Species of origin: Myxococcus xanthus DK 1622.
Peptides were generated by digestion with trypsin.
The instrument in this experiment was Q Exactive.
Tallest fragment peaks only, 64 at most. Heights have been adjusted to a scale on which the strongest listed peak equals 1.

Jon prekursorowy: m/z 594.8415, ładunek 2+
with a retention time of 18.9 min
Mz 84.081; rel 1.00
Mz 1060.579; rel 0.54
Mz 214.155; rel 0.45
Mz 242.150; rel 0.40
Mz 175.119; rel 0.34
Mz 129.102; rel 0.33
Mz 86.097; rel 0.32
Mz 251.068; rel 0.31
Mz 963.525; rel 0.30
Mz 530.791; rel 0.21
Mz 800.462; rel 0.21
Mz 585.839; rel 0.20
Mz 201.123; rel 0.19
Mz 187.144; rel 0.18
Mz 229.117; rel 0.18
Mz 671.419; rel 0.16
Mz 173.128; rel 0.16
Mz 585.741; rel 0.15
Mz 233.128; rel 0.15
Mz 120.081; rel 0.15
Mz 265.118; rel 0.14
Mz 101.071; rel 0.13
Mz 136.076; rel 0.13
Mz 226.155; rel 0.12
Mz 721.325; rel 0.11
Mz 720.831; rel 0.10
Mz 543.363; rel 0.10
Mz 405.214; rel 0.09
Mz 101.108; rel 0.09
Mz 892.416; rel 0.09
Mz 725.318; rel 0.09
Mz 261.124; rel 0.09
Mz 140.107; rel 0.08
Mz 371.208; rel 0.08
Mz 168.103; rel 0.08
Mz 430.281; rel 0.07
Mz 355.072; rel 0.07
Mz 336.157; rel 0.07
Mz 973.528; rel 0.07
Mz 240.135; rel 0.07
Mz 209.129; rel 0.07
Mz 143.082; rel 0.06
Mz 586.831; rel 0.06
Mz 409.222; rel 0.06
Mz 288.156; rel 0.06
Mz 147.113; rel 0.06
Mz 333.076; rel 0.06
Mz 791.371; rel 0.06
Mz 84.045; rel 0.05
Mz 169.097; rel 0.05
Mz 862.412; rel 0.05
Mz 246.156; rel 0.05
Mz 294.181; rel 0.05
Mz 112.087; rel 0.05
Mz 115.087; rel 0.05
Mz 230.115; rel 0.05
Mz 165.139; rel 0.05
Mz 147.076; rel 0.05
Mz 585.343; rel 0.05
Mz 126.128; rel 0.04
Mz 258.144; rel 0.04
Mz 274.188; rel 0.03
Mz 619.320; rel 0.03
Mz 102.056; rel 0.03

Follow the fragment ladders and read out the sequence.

The precursor's neutral mass is 1187.668 Da, given m/z 594.8415 and charge 2+.

Reading from the C-terminal end, the y series starts at water plus a proton (19.018):
y1 175.119: +156.101 = R
y2 246.156: +71.037 = A
y4 430.281: +184.125 = perhaps A + L/I (order unknown)
y5 543.363: +113.082 = L/I
y6 671.419: +128.056 = Q
y7 800.462: +129.043 = E
y8 963.525: +163.063 = Y
y9 1060.579: +97.054 = P
Difference between MH+ and the last y ion: 128.10 = K

Putting the steps together: KPYEQL<184.125>AR. This is not a full sequence. Each L may be isoleucine.

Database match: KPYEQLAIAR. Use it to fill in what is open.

184.125 = AI (calculated 184.121)
The whole peptide comes to 1187.666 Da, against 1187.668 measured.

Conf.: 99%
Peak identities: y1 (175.12), y2 (246.16), y4 (430.28), y5 (543.36), y6 (671.42), y7 (800.46), y8 (963.53), y9 (1060.58), y9++ (530.79), b2 (226.16), b2-NH3 (209.13), b3-H2O (371.21), a1 (101.11), prec-H2O++ (585.84), imm. E-H2O (84.05), imm. K-NH3 (84.08), imm. L/I (86.10), imm. Q (101.07), imm. E (102.06), imm. R-NH3 (112.09), imm. Y (136.08)